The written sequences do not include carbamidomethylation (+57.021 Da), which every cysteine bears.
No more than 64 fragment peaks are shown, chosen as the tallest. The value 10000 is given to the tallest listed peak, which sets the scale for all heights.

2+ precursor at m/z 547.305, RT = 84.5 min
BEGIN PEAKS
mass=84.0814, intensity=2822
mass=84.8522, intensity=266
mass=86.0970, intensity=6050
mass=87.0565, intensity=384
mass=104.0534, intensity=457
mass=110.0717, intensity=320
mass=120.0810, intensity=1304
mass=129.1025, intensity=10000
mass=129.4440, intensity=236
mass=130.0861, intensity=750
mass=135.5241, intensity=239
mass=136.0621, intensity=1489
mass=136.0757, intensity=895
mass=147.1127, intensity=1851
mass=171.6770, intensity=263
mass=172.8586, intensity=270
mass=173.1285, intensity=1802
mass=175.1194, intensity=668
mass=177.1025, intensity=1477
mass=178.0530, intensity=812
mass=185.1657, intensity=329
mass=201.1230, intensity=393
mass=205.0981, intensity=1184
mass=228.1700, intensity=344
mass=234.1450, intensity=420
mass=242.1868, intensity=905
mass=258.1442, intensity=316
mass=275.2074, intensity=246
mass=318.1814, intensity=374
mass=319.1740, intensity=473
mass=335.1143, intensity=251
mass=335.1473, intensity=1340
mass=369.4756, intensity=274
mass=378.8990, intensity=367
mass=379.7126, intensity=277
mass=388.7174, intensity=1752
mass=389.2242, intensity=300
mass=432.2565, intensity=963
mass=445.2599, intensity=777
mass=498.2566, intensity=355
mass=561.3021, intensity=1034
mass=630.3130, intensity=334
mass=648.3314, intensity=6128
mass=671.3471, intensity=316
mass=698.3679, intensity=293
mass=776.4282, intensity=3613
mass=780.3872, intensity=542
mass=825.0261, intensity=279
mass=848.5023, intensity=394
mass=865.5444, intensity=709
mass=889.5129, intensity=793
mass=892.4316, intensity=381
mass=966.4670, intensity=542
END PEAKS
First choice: GFIKSELGSR
Match confidence: 99%
Alternative assignments: none found
Mods: none
Formula: C48H80N14O15
Calculated monoisotopic mass: 1092.5928 Da
Explained intensity: 52%
Cleavages seen: 7 of 9
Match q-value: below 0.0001
Protein: Ribosome-binding factor A (rbfA, P65966)
Order not shown by the fragments: G1-F2, G8-S9
Fragment ions: 84.0814 (imm. K-NH3); 86.0970 (imm. L/I); 120.0810 (imm. F); 175.1194 (y1); 177.1025 (a2); 205.0981 (b2); 242.1868 (IK internal); 258.1442 (LGS internal); 318.1814 (b3); 319.1740 (y3); 379.7126 (b7-NH3++); 388.7174 (y7++); 432.2565 (y4); 445.2599 (y8++); 561.3021 (y5); 648.3314 (y6); 776.4282 (y7); 889.5129 (y8)

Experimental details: Species: Staphylococcus aureus. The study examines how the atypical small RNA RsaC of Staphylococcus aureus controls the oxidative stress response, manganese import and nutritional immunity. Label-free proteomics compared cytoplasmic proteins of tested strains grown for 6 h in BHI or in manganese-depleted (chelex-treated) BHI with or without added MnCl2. Experimental condition: material: cytoplasmic proteins; method: label-free nanoLC-MS/MS. Cleavage enzyme: trypsin.